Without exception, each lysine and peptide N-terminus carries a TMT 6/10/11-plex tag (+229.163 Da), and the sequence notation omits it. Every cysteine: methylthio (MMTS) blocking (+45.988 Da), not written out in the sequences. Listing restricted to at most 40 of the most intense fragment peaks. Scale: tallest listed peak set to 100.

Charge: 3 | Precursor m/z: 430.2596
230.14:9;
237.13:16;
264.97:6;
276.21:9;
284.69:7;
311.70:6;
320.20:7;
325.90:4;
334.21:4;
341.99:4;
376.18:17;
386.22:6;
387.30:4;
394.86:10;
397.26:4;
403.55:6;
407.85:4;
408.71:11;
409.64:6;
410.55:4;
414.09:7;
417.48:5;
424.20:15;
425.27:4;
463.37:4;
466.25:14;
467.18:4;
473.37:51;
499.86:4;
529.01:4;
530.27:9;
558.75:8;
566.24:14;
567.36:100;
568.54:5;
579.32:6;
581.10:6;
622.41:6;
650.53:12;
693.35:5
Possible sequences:
1) RPIACPK, very strong
Modifications: only the fixed ones
Formula: C51[13C]8H103N13[15N]2O12S2
Mass error: +0.7 ppm
Share of listed intensity explained: 35%
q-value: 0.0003
Protein match: DNA-binding protein REPIN1 (REPIN1, Q9BWE0)
Location: 143-149
Organism: Homo sapiens
Residues whose order the peaks leave open: P2-I3
Explained peaks:
237.13  y2++
334.21  b4++
376.18  y1
386.22  b1
408.71  b5++
424.20  prec-H2O+++
466.25  b2-NH3
467.18  b2-NH3 13C
473.37  y2
622.41  y3
693.35  y4

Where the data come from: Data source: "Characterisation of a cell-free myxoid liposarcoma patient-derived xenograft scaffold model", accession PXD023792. The sample derives from Homo sapiens. Conditions of this sample: material: decellularised tumour scaffold; clinical group: myxoid liposarcoma. The proteins were cleaved with trypsin. Fragment spectra were generated by CID and measured on Orbitrap Fusion. Low-resolution MS/MS; allow 0.5 m/z on fragment masses.